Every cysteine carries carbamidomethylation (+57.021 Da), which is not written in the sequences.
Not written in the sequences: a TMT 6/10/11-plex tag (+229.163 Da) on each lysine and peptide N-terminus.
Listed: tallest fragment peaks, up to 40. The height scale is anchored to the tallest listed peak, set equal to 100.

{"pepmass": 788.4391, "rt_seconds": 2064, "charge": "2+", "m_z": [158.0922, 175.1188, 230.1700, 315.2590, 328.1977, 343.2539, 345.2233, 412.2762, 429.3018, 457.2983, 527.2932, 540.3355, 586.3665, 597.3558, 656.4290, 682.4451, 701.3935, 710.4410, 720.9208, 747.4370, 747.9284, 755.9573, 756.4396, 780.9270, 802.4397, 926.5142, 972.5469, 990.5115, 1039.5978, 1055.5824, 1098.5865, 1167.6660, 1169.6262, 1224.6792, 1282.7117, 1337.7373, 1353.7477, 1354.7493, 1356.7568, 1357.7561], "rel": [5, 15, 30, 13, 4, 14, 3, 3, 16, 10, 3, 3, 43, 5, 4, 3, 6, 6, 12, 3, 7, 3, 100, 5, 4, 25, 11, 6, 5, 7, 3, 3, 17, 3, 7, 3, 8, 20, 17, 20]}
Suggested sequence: LNM(+15.99)GITDLQGLR (99%)
Formula: C64[13C]4H119N18[15N]O21S
Theoretical neutral mass: 1574.8653 Da
Error: -1.1 ppm
Explained intensity: 74%
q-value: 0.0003
Precursor neutral mass: 1574.864 Da
Order not shown by the fragments: G4-I5, L8-Q9, G10-L11
Assignments: y1-NH3 (158.0922) | y1 (175.1188) | intact tag (230.1700) | a1 (315.2590) | y3-NH3 (328.1977) | b1 (343.2539) | y3 (345.2233) | a2 (429.3018) | b2 (457.2983) | b3-CH4SO (540.3355) | y5 (586.3665) | b4-CH4SO (597.3558) | y6 (701.3935) | b5-CH4SO (710.4410) | parent-CH4SO++ (756.4396) | y7 (802.4397) | b7-CH4SO (926.5142) | y9 (972.5469) | b7 (990.5115) | b8-CH4SO (1039.5978) | y10-CH4SO (1055.5824) | y11-CH4SO (1169.6262) | b10-CH4SO (1224.6792)

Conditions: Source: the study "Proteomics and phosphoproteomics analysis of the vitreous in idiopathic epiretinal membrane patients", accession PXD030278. Sample origin: Homo sapiens. Vitreous lysed with protease and phosphatase inhibitors, acetone-precipitated, trypsin-digested, TMT-labelled, high-pH RP fractionated into 9 fractions, IMAC phosphopeptide enrichment; nanoLC-MS/MS on Orbitrap Exploris 480 with FAIMS, DDA HCD. Protease: trypsin. MS/MS on Orbitrap Exploris 480, fragmentation by HCD.